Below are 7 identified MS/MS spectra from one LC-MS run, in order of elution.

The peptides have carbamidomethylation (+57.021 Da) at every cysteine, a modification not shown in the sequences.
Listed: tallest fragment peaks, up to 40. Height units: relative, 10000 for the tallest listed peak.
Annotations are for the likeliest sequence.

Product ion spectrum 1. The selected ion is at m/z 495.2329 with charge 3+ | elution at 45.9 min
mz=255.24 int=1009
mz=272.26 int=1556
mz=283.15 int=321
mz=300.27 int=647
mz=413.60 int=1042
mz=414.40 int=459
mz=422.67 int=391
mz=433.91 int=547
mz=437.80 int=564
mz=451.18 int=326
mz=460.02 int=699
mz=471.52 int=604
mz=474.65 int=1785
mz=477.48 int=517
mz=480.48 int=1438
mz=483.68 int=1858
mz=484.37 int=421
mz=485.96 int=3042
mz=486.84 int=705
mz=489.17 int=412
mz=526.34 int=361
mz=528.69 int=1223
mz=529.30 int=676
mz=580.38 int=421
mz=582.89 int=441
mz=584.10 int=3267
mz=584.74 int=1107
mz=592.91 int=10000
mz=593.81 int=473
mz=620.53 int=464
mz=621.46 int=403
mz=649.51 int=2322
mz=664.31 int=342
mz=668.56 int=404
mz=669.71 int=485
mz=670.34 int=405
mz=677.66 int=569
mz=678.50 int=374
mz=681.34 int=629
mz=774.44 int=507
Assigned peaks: y10^2 at 592.91, y11^2 at 649.51, a2 or b4^2 at 272.26, y9^2 at 528.69, y7^2 at 413.60, b2 at 300.27
First choice: WIQDDTSGDYRK (very strong, 99%)

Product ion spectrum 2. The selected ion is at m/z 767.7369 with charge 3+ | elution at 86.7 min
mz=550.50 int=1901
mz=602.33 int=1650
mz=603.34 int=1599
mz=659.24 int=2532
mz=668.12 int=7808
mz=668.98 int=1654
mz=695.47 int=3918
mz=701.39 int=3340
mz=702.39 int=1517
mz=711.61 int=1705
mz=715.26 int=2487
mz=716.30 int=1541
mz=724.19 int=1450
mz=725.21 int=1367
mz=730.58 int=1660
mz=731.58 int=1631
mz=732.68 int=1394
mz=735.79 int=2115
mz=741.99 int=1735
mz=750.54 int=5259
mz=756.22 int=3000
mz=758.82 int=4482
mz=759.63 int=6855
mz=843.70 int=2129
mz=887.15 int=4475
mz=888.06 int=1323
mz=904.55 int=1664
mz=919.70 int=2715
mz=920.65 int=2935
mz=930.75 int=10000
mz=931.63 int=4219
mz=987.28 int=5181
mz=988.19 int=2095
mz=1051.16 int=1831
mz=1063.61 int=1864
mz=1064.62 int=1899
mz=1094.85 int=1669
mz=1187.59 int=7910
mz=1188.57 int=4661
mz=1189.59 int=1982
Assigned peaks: y16^2 at 930.75, y17^2 at 987.28, y15^2 at 887.15, y18^3 at 701.39, y6 or y12^2 at 715.26, y14^2 or y7 at 843.70, y9^2 at 550.50, y18^2 at 1051.16, y19^2 at 1094.85, y5 at 602.33
First choice: ISQLSSEQTDLKQQLEAQVR (very strong, 99%)

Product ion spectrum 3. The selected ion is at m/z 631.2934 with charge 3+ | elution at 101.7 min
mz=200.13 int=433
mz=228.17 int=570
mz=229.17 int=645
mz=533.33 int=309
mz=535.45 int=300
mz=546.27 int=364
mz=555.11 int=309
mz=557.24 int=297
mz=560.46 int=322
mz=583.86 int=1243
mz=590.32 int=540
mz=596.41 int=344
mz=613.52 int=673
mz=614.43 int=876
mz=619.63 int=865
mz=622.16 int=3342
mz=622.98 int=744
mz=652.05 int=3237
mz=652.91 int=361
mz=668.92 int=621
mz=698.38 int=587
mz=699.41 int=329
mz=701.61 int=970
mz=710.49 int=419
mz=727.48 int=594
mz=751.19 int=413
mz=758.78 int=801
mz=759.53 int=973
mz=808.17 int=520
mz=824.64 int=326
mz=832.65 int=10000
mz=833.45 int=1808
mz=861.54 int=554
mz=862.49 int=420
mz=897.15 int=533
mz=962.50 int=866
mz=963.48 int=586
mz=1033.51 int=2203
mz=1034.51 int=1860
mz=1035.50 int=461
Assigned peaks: y14^2 at 832.65, y11^2 at 652.05, y12^2 at 701.61, y13^2 at 758.78, b2 at 229.17, b5 at 590.32, y15^2 at 897.15
First choice: VEFDVPIGIHGDCYDR (very strong, 99%)

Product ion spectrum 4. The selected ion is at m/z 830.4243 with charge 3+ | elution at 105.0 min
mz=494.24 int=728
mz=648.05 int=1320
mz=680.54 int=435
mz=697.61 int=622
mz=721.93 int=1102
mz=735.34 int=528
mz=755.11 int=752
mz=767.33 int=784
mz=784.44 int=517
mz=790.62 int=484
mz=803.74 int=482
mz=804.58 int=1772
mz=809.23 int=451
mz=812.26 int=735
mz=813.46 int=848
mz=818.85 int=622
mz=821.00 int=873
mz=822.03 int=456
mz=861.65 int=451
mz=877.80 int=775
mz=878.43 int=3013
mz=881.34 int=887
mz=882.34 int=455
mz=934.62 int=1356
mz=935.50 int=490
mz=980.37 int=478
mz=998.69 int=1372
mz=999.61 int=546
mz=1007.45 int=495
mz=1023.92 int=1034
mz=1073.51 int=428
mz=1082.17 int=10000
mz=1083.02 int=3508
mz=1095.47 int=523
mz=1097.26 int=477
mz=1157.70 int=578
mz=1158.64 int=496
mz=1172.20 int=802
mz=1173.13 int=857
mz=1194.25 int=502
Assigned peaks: y19^2 at 1082.17, b16-H2O^2 at 804.58, b19^2 at 998.69, y16^2 or b18^2 at 934.62, y11^2 at 648.05, y19^3 at 721.93, b16^2 at 813.46, b22^2 at 1172.20, y4 at 494.24, y6 at 735.34
First choice: AAAIPVVSQDDKTAEEEIQSLM(+15.99)K (strong, 90%)

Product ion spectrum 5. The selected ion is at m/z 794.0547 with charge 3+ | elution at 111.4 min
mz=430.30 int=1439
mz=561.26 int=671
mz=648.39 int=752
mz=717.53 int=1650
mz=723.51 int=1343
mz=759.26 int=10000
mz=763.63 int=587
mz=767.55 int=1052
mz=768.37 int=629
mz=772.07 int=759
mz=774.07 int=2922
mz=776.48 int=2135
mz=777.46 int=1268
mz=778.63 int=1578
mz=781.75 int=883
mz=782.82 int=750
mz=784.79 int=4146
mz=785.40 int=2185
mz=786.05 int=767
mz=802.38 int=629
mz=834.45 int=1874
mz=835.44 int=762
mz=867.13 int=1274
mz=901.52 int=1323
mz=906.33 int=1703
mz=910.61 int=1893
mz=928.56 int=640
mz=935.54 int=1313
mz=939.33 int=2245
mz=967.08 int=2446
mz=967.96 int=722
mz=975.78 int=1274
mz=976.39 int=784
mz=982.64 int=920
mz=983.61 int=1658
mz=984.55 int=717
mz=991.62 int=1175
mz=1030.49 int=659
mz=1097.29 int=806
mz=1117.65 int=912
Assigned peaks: b14^2 at 774.07, b18-H2O^2 at 967.08, b17^2 at 910.61, y8 at 834.45, y4 at 430.30, b13^2 at 723.51, b17-H2O^2 at 901.52, y9 at 935.54, b16^2 at 867.13, b21^2 at 1117.65, y8 iso1 at 835.44, y6 at 648.39, y5 at 561.26, y10-H2O at 1030.49, b15^2 at 802.38
First choice: IIEGITTCDESLITGESMPVSK (strong, 90%)

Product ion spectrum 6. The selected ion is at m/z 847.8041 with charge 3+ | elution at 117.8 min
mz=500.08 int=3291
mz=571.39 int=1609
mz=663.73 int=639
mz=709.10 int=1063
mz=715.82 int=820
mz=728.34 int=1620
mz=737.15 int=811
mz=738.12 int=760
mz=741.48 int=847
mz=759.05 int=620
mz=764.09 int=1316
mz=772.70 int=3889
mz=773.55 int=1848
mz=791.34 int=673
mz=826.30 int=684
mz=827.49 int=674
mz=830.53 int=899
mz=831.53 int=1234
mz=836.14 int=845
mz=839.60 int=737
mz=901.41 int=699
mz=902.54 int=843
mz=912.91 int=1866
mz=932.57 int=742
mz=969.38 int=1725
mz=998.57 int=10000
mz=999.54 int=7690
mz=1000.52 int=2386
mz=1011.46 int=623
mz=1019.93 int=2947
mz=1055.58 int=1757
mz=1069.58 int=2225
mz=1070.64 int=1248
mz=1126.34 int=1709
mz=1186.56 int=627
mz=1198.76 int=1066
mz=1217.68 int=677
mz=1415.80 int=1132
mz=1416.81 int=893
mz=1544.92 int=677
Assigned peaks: y9 at 998.57, y9 iso1 at 999.54, b15^2 at 772.70, y9^2 at 500.08, y10 at 1069.58, y10 iso1 at 1070.64, y13^2 at 709.10, b7 at 741.48, b14^2 at 737.15, b13^2 at 663.73
First choice: VETGIIKPGMVVTFAPPNITTEVK (strong, 90%)

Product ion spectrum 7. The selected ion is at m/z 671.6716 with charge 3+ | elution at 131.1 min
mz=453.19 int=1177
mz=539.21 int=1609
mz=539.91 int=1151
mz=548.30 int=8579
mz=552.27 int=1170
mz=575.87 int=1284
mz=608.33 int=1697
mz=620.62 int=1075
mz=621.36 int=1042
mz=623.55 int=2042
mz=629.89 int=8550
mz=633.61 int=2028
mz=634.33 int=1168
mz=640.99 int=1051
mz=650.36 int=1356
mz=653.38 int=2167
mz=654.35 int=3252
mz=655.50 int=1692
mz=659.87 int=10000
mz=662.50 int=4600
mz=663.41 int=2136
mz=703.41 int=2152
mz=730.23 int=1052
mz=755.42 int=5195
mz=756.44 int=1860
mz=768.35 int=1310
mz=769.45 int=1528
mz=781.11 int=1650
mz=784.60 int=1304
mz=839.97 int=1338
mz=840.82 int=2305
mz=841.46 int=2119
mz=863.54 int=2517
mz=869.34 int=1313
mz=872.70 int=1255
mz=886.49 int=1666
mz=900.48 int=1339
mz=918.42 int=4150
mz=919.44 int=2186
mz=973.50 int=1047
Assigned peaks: y9^2 at 548.30, y10^2 at 629.89, b7 at 755.42, b8 at 918.42, b8 iso1 at 919.44, y11^2 at 703.41, b11^2 at 623.55, b7 iso1 at 756.44, b6 at 608.33, b14^2 at 781.11, y7 at 869.34, y6 at 768.35, y14^2 at 872.70, y3 at 453.19, y4 at 552.27
First choice: VGLPQIFYPETTDVYDR (very strong, 99%)

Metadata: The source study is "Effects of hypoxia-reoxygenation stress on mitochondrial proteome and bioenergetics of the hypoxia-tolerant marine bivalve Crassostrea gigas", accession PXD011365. The biological source of the sample is Magallana gigas. Experimental condition: material: gill mitochondria; extract: phosphoprotein-enriched mitochondrial proteins. Proteins were subjected to digestion with trypsin. For these spectra the fragmentation method was CID. Fragment m/z values are accurate only to about 0.5.